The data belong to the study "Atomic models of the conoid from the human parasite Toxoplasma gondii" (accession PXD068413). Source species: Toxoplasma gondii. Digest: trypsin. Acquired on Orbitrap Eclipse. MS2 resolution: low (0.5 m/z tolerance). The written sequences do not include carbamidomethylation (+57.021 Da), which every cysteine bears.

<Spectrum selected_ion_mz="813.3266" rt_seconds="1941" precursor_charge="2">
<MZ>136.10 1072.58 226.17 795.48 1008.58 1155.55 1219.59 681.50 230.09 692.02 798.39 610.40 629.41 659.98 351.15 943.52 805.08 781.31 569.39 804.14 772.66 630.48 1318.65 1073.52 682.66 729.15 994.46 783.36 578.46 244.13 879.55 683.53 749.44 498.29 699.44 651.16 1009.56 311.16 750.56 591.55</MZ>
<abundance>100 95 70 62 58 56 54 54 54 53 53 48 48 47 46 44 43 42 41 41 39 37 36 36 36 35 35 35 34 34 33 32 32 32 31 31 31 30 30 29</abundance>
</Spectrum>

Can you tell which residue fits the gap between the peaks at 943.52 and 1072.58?
The step is 129.06; glutamate (E) has residue mass 129.04 and matches it.

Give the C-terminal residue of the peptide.
Lysine, symbol K.

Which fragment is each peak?
351.15 y3 +GM[+15.9949]K | 498.29 y4 +F | 699.44 y6 +NS | 943.52 y8 +ED | 1072.58 y9 +E | 1219.59 y10 +M[+15.9949] | 610.40 y10^2 | 692.02 y11^2 +Y | 244.13 b3 +GSV | 226.17 b3-18 | 804.14 parent-18^2 | 136.10 immonium Y | 1073.52 y9 13C

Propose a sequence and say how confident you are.
GSVYM[+15.9949]EEDNSFGM[+15.9949]K (confidence 99%)

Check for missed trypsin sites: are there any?
None present.

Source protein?
Peptide-methionine (R)-S-oxide reductase (TGME49_314000, S8G2R7), residues 165 to 178.

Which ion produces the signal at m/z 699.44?
The annotation at m/z 699.44 is y6, which stands for the last 6 residues (NSFGMK), charge 1+.

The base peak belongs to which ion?
That peak, m/z 136.10, is immonium Y: the immonium ion of tyrosine.